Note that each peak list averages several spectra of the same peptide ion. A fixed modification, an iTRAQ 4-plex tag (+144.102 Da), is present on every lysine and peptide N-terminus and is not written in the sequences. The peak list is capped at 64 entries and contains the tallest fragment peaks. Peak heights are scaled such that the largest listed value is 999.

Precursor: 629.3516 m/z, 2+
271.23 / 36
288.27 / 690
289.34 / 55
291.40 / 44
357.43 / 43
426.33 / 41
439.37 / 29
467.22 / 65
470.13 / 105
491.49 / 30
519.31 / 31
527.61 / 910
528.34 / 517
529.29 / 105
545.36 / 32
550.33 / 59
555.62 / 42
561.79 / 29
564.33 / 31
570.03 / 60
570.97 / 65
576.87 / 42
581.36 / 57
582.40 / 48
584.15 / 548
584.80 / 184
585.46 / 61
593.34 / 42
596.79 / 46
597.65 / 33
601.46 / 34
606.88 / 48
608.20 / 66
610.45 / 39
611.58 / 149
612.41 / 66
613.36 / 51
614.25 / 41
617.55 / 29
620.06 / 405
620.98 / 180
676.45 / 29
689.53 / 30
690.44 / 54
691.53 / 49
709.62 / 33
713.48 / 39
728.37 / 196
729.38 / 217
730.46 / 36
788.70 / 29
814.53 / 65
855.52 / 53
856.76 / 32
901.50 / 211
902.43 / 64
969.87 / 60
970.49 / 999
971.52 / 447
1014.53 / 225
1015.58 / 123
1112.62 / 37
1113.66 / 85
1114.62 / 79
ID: VLSTYFDIR
Posterior probability: 99%
Alternatives: nothing close
Modifications: only the fixed ones | Bond coverage: 7 of 8 | Taxon: Arabidopsis thaliana | Order not fixed by the main ion series: I8-R9
Peaks accounted for: 271.23 -> y(2)-17 | 288.27 -> y(2) | 426.33 -> b(3)-18 | 545.36 -> b(4) | 550.33 -> y(4) | 620.06 -> precursor-18(2+) | 690.44 -> b(5)-18 | 713.48 -> y(5) | 814.53 -> y(6) | 855.52 -> b(6) | 901.50 -> y(7) | 902.43 -> y(7) 13C | 970.49 -> b(7) | 971.52 -> b(7) 13C | 1014.53 -> y(8) | 1015.58 -> y(8) 13C

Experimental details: The analysed material came from Arabidopsis thaliana. The data were collected using CID fragmentation. Expect fragment mass errors of up to 0.5 m/z.